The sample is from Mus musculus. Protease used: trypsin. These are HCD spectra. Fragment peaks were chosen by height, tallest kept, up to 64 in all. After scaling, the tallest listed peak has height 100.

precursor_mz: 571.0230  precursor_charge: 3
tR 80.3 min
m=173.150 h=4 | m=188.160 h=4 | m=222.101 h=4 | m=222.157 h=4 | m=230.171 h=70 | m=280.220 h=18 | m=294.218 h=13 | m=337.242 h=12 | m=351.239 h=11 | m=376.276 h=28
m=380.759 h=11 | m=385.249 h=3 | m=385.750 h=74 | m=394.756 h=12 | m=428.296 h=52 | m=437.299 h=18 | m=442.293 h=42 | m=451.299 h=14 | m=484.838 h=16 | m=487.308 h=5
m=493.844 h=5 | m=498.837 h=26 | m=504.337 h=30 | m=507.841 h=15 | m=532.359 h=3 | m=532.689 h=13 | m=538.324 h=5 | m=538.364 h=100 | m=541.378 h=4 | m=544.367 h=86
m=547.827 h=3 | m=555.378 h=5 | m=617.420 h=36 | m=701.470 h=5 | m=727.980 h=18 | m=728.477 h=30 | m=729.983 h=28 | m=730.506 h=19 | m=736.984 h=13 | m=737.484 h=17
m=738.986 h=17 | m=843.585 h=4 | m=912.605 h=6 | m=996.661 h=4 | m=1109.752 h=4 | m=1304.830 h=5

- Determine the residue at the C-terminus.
  Lysine, written K.

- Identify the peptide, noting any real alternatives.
  [TMT6plex]-K[TMT6plex]NS[Phospho]ILLQK[TMT6plex]
Confidence: 99%
Competing matches: nothing close

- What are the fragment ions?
  tag ion (230.171), b(1)^2+ (294.218), b(2)^2+ (351.239), y(1) (376.276), b(3)-H3PO4^2+ (385.750), b(4)-H3PO4^2+ (442.293), y(2)-NH3 (487.308), b(5)-H3PO4^2+ (498.837), y(2) (504.337), prec-H3PO4^3+ (538.364), b(5)^2+ (547.827), b(6)-H3PO4^2+ (555.378), y(3) (617.420), b(2) (701.470), y(4) (730.506), y(5) (843.585), y(6)-H3PO4 (912.605), b(5)-H3PO4 (996.661), b(6)-H3PO4 (1109.752)

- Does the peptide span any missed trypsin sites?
  Missed cleavage count: 1; located after K1.

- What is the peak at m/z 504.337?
  m/z 504.337 represents y(2), namely the last 2 residues (QK), charge 1+.